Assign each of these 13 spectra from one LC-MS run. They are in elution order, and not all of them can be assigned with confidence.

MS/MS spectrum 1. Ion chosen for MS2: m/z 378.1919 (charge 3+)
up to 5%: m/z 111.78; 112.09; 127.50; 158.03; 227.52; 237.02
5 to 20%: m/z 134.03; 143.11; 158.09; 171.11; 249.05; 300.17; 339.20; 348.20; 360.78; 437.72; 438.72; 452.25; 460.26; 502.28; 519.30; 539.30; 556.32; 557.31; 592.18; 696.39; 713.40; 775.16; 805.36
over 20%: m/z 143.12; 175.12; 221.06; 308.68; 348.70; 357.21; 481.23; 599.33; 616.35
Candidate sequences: {"AVSC[Carboxymethyl]PPTSRR as its M+1 isotope": "near certain"}
Elemental formula: C45H78N16O16S | Calculated monoisotopic mass: 1130.5502 Da | Measured neutral mass: 1131.554 Da (M+1 peak) | Stretches of unproven order: A1-V2, T7-R9
Interpreted peaks: 175.12: y1 | 519.30: y4 | 616.35: y5 | 308.68: y5++ | 357.21: y6++ | 437.72: y7++ | 481.23: y8++ | 171.11: b2 | 158.09: y1-NH3 | 502.28: y4-NH3 | 599.33: y5-NH3 | 300.17: y5-NH3++ | 696.39: y6-NH3 | 348.20: y6-H2O++ | 348.70: y6-NH3++ | 143.12: a2 | 221.06: int SC[Carboxymethyl]-CO | 249.05: int SC[Carboxymethyl] | 539.30: int PPTSR | 112.09: immonium R-NH3

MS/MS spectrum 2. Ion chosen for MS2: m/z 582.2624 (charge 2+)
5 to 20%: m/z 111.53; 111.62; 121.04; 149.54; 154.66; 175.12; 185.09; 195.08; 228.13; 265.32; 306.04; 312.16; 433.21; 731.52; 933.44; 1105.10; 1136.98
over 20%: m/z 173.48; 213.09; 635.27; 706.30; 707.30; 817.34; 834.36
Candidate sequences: {"ETVQASDE[Methyl]DR": "likely", "ETVQASDED[Methyl]R": "long shot"}
The fragments leave the site open.
Organism: Mytilus edulis | Measured neutral mass: 1162.510 Da
Interpreted peaks, taking the likeliest candidate: 175.12: y1 | 433.21: y3 | 635.27: y5 | 706.30: y6 | 834.36: y7 | 933.44: y8 | 817.34: y7-NH3 | 213.09: b2-H2O | 312.16: b3-H2O | 228.13: int VQ

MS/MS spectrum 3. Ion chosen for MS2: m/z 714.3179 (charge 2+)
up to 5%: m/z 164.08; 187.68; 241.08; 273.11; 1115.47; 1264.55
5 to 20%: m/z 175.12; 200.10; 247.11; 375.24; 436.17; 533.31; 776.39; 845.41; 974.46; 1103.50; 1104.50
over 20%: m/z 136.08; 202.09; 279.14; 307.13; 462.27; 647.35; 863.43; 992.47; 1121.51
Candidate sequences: {"YE[Methyl]EESENASSLR": "very likely"}
Elemental formula: C58H90N16O26 | Calculated monoisotopic mass: 1426.6212 Da | Organism: Mytilus edulis | Measured neutral mass: 1426.621 Da | Stretches of unproven order: Y1-E2, S10-L11
Interpreted peaks: 175.12: y1 | 375.24: y3 | 462.27: y4 | 533.31: y5 | 647.35: y6 | 776.39: y7 | 863.43: y8 | 992.47: y9 | 1121.51: y10 | 307.13: b2 | 436.17: b3 | 845.41: y8-H2O | 974.46: y9-H2O | 1103.50: y10-H2O | 279.14: a2 | 273.11: int E[Methyl]E | 136.08: immonium Y | 1104.50: y10-H2O 13C

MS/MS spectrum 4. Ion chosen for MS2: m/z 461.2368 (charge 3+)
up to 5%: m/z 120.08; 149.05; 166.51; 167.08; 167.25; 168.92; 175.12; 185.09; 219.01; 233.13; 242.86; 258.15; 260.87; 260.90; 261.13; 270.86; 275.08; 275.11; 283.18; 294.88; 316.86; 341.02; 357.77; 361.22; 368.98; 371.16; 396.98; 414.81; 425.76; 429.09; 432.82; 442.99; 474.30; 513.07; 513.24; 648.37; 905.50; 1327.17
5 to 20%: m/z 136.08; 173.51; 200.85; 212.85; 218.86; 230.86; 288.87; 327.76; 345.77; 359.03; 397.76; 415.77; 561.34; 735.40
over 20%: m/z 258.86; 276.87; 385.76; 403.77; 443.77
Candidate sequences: {"YPSEGLSSSLK[Carboxymethyl]R": "toss-up"}
Measured neutral mass: 1380.689 Da
Interpreted peaks: 175.12: y1 | 361.22: y2 | 474.30: y3 | 561.34: y4 | 648.37: y5 | 735.40: y6 | 905.50: y8 | 261.13: b2 | 233.13: a2 | 136.08: immonium Y

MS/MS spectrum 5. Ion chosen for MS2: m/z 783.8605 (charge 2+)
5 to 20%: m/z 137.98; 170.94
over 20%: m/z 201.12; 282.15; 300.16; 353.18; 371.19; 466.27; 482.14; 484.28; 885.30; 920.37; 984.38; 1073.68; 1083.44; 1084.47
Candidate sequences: {"EVAALVVDNGSGM[Oxidation]C[Carboxymethyl]K": "very likely"}
Elemental formula: C63H107N17O25S2 | Calculated monoisotopic mass: 1565.7065 Da | Organism: Mytilus edulis | Measured neutral mass: 1565.706 Da | Specificity: one end was not made by the enzyme | Stretches of unproven order: E1-A3, D8-K15
Interpreted peaks: 885.30: y8 | 984.38: y9 | 1083.44: y10 | 300.16: b3 | 371.19: b4 | 484.28: b5 | 282.15: b3-H2O | 353.18: b4-H2O | 466.27: b5-H2O | 201.12: a2

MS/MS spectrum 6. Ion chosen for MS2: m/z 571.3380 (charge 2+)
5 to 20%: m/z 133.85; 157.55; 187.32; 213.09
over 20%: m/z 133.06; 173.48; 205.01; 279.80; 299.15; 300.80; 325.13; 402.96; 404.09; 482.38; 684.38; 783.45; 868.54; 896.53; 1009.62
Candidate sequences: {"RSNQVVVILN": "very likely"}
Elemental formula: C49H88N16O15 | Calculated monoisotopic mass: 1140.6615 Da | Organism: Mytilus edulis | Measured neutral mass: 1140.661 Da | Specificity: one end was not made by the enzyme | Stretches of unproven order: R1-V6
Interpreted peaks: 133.06: y1 | 684.38: b6 | 783.45: b7 | 896.53: b8 | 1009.62: b9 | 868.54: a8

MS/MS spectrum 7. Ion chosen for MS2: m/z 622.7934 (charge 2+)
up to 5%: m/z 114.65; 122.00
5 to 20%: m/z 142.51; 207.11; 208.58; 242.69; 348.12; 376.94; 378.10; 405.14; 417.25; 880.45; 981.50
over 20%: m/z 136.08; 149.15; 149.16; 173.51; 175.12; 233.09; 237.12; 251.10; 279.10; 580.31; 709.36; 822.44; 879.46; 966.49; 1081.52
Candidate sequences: {"YDSGLEYE[Methyl]VR": "very likely"}
Elemental formula: C55H81N13O20 | Calculated monoisotopic mass: 1243.5721 Da | Organism: Mytilus edulis | Measured neutral mass: 1243.572 Da | Stretches of unproven order: E8-V9
Interpreted peaks: 175.12: y1 | 417.25: y3 | 580.31: y4 | 709.36: y5 | 822.44: y6 | 879.46: y7 | 966.49: y8 | 1081.52: y9 | 279.10: b2 | 348.12: b3-H2O | 405.14: b4-H2O | 251.10: a2 | 136.08: immonium Y

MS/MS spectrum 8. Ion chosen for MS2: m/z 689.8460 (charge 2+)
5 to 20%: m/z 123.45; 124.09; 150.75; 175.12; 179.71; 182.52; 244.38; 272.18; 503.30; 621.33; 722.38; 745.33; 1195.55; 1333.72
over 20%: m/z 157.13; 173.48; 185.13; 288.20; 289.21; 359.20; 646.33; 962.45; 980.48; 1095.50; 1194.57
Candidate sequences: {"ALVDT[Formyl]ETYVSPR": "very likely"}
Elemental formula: C60H95N15O22 | Calculated monoisotopic mass: 1377.6776 Da | Organism: Mytilus edulis | Measured neutral mass: 1377.677 Da | Stretches of unproven order: A1-L2, T5-E6, T7-V9
Interpreted peaks: 175.12: y1 | 272.18: y2 | 359.20: y3 | 722.38: y6 | 980.48: y8 | 1095.50: y9 | 1194.57: y10 | 185.13: b2 | 962.45: y8-H2O | 157.13: a2

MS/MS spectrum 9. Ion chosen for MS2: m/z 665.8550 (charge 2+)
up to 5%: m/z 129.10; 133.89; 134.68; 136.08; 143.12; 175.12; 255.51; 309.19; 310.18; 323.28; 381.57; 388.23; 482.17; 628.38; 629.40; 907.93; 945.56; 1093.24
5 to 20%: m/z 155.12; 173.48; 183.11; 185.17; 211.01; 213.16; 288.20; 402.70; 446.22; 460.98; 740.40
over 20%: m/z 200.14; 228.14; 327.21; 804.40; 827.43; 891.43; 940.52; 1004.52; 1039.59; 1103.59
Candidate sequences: {"NIVISPM[Oxidation]E[Methyl]ELR": "toss-up", "NIVISPM[Oxidation]EE[Methyl]LR": "toss-up"}
The fragments leave the site open.
Organism: Mytilus edulis | Measured neutral mass: 1329.695 Da
Interpreted peaks, taking the likeliest candidate: 175.12: y1 | 288.20: y2 | 804.40: y6 | 402.70: y6++ | 891.43: y7 | 446.22: y7++ | 1004.52: y8 | 1103.59: y9 | 228.14: b2 | 327.21: b3 | 740.40: y6-CH4SO | 827.43: y7-CH4SO | 940.52: y8-CH4SO | 1039.59: y9-CH4SO | 309.19: b3-H2O | 310.18: b3-NH3 | 200.14: a2 | 185.17: int IV-CO | 213.16: int IV

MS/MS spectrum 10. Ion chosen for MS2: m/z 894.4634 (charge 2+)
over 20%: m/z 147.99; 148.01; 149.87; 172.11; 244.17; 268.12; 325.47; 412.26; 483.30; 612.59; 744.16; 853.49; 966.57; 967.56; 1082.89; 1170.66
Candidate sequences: {"SSLTNDGFLQVE[Methyl]APAPK": "toss-up"}
Measured neutral mass: 1786.912 Da
Interpreted peaks: 244.17: y2 | 412.26: y4 | 483.30: y5 | 853.49: y8 | 966.57: y9 | 1170.66: y11

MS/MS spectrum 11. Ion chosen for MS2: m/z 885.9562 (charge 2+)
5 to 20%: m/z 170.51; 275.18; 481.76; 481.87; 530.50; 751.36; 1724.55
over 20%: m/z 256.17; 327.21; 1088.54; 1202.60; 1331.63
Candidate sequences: {"AIAAIENPADVC[Carboxymethyl]VISAR": "very likely"}
Elemental formula: C75H127N21O26S | Calculated monoisotopic mass: 1769.8982 Da | Organism: Mytilus edulis | Measured neutral mass: 1769.898 Da | Stretches of unproven order: A1-A3, P8-R17
Interpreted peaks: 1088.54: y10 | 1202.60: y11 | 1331.63: y12 | 256.17: b3 | 327.21: b4

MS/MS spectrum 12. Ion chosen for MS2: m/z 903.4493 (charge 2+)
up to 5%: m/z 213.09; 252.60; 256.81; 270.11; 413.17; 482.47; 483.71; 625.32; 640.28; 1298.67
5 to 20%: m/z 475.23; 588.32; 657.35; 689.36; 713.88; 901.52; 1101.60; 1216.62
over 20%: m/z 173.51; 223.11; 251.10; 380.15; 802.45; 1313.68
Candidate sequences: {"SYELPDGT[Formyl]LITIGNER": "very likely"}
Elemental formula: C78H124N20O29 | Calculated monoisotopic mass: 1804.8843 Da | Measured neutral mass: 1804.884 Da | Stretches of unproven order: S1-Y2, G7-L9, G13-R16
Interpreted peaks: 475.23: y4 | 588.32: y5 | 689.36: y6 | 802.45: y7 | 1101.60: y10 | 1216.62: y11 | 1313.68: y12 | 657.35: y12++ | 713.88: y13++ | 251.10: b2 | 380.15: b3 | 223.11: a2 | 213.09: int PD | 270.11: int PDG | 625.32: int PDGT[Formyl]LI

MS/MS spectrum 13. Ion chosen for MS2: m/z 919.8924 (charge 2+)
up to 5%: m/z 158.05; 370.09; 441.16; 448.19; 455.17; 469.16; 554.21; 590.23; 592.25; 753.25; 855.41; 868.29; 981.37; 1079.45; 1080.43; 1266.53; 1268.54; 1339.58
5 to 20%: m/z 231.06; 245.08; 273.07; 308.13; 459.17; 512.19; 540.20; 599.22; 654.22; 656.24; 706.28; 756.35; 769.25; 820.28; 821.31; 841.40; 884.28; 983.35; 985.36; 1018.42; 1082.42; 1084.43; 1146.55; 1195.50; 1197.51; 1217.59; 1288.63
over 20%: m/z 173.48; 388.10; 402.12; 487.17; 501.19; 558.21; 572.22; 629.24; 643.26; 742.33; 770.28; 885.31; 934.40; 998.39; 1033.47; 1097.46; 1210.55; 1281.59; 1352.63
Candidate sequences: {"[Formyl]-DEDVAAIVIDNGSGM[Oxidation]C[Carboxymethyl]K": "toss-up", "[Formyl]-DEDVAALVIDNGSGM[Oxidation]C[Carboxymethyl]K": "toss-up"}
The sequence fits with Ile and with Leu.
Measured neutral mass: 1837.770 Da
Interpreted peaks, taking the likeliest candidate: 308.13: y2 | 512.19: y4 | 599.22: y5 | 656.24: y6 | 770.28: y7 | 885.31: y8 | 998.39: y9 | 1097.46: y10 | 1210.55: y11 | 1281.59: y12 | 1352.63: y13 | 273.07: b2 | 388.10: b3 | 487.17: b4 | 558.21: b5 | 629.24: b6 | 742.33: b7 | 841.40: b8 | 448.19: y4-CH4SO | 592.25: y6-CH4SO | 706.28: y7-CH4SO | 753.25: y7-NH3 | 821.31: y8-CH4SO | 868.29: y8-NH3 | 934.40: y9-CH4SO | 981.37: y9-NH3 | 1033.47: y10-CH4SO | 1079.45: y10-H2O | 1080.43: y10-NH3 | 1146.55: y11-CH4SO | 1217.59: y12-CH4SO | 1288.63: y13-CH4SO | 370.09: b3-H2O | 469.16: b4-H2O | 540.20: b5-H2O | 245.08: a2 | 459.17: a4

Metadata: Sample organism: Mytilus edulis. The sample was digested using trypsin. MS used: Orbitrap Fusion.